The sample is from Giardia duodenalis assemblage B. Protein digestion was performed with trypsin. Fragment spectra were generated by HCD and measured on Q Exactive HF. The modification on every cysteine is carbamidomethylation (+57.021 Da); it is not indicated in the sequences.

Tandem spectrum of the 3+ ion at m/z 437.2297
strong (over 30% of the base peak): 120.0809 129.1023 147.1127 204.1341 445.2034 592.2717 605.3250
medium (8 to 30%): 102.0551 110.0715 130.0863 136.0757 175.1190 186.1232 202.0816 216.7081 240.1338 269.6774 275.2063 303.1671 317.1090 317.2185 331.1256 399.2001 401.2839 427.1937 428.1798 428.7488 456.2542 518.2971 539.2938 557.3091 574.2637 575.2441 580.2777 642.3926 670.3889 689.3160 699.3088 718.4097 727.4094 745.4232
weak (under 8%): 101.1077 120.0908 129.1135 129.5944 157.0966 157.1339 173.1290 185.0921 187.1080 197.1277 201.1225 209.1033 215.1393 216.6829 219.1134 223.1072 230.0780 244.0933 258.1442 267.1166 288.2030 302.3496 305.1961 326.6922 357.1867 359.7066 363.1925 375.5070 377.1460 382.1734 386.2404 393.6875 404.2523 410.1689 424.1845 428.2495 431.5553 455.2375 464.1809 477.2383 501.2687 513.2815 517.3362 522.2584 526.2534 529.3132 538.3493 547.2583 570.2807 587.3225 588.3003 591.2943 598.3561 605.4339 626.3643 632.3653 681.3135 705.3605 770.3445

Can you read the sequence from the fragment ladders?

The precursor ion (m/z 437.2297, charge 3+) has a neutral mass of 1308.667 Da.

Reading from the C-terminal end, the y series starts at water plus a proton (19.018):
y1 147.1127: +128.0949 = K
y2 275.2063: +128.0936 = K
y3 404.2523: +129.0460 = E
y4 518.2971: +114.0448 = N
y5 605.3250: +87.0279 = S
y6 718.4097: +113.0847 = L/I
Whole peptide (MH+) minus the last y ion: 591.26 = an unassigned stretch

b ions: N-terminus first, starting mass one proton (1.007):
b(n) 445.2034: +444.1961 = an unassigned stretch
b(n) 592.2717: +147.0683 = F
b(n) 705.3605: +113.0888 = L/I

Result: [444.1961]FLSNEKK, incomplete where a mass is shown. Each L may be isoleucine.

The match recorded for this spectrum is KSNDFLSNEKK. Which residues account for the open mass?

- KSND: calculated 444.197, observed 444.1961
Calculated mass 1308.667 Da; observed 1308.667 Da.

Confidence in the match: almost certain, 99%
Fragment assignments:
  101.1077 a1
  102.0551 imm E
  120.0809 imm F
  129.1023 y1-H2O
  129.5944 y2-NH3²⁺
  130.0863 y1-NH3
  147.1127 y1
  173.1290 int LS-CO
  201.1225 int LS
  202.0816 int SN
  223.1072 b4²⁺
  230.0780 int ND
  240.1338 int EK-H2O
  244.0933 int NE
  258.1442 int EK
  275.2063 y2
  303.1671 y5²⁺
  317.1090 int SND
  331.1256 int SNE
  359.7066 y6²⁺
  377.1460 int NDF
  386.2404 y3-H2O
  404.2523 y3
  427.1937 b4-H2O
  428.1798 b4-NH3
  431.5553 p-NH3³⁺
  445.2034 b4
  464.1809 int SNDF
  501.2687 y4-NH3
  518.2971 y4
  574.2637 b5-H2O
  575.2441 b5-NH3
  587.3225 y5-H2O
  588.3003 y5-NH3
  591.2943 y10²⁺
  592.2717 b5
  605.3250 y5
  705.3605 b6
  718.4097 y6
Another precursor seems to contribute: RAEVTLGK (2+), giving y2 204.1341, y3 317.2185, b3 357.1867, b4 456.2542, y5 517.3362, b6 670.3889, b7 727.4094